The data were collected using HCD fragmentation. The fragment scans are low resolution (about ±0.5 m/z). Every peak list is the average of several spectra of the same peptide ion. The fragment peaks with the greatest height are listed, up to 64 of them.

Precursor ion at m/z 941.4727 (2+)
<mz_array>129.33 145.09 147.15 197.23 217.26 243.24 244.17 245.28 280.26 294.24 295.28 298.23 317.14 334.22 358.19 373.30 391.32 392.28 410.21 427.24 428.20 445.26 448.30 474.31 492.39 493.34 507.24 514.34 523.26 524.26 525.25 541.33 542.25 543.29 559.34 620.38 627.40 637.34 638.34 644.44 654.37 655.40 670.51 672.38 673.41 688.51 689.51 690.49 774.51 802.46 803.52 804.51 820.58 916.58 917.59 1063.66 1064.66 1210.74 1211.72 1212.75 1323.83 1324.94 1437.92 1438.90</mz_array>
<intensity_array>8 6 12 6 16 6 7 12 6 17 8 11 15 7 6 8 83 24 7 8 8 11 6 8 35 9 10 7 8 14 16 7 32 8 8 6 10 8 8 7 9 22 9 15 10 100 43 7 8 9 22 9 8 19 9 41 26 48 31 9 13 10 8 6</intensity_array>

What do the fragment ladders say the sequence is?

From precursor m/z 941.4727 and charge 2+, the neutral mass comes to 1880.931 Da.

y ions in order from the C-terminus, measured from water plus a proton (19.018):
y1 147.15: +128.13 = K/Q
y2 294.24: +147.09 = F
y3 391.32: +97.08 = P
y4 492.39: +101.07 = T
y6 688.51: +196.12 = a gap that could be P + V
y7 803.52: +115.01 = D
y8 916.58: +113.06 = L/I
y9 1063.66: +147.08 = F
y10 1210.74: +147.08 = F
y11 1323.83: +113.09 = L/I
y12 1437.92: +114.09 = N
Step from the final y ion to the whole peptide (MH+): 444.02 = an unread stretch

b-ion series, N-terminus onward, starting at 1.007 (a proton):
b2 145.09: +144.08 = a gap that could be G + S
b4 317.14: +172.05 = a gap that could be A + T, or D + G
b5 445.26: +128.12 = K/Q
b6 559.34: +114.08 = N
b7 672.38: +113.04 = L/I

Combined: {144.08}{172.05}(K/Q)NLFFLD{196.12}TPF(K/Q). These steps give only the mass of each gap. L is written for L/I.

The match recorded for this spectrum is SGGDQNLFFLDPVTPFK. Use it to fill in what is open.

144.08: SG, 144.053 by calculation
172.05: GD, 172.048 by calculation
196.12: PV, 196.121 by calculation
The whole peptide comes to 1880.931 Da, against 1880.931 measured.

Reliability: almost certain, 99%
Annotation: b2 at 145.09; y1 at 147.15; y2 at 294.24; b4 at 317.14; y3-H2O at 373.30; y3 at 391.32; y3 13C at 392.28; b5-H2O at 427.24; b5-NH3 at 428.20; b5 at 445.26; y4-H2O at 474.31; y4 at 492.39; y4 13C at 493.34; b6-H2O at 541.33; b6-NH3 at 542.25; b6-NH3 13C at 543.29; b6 at 559.34; a7 at 644.44; b7-H2O at 654.37; b7-NH3 at 655.40; y6-H2O at 670.51; b7 at 672.38; y6 at 688.51; y6 13C at 689.51; y13-H2O(2+) at 774.51; b8-NH3 at 802.46; y7 at 803.52; y7 13C at 804.51; y8 at 916.58; y8 13C at 917.59; y9 at 1063.66; y9 13C at 1064.66; y10 at 1210.74; y10 13C at 1211.72; y11 at 1323.83; y11 13C at 1324.94; y12 at 1437.92; y12 13C at 1438.90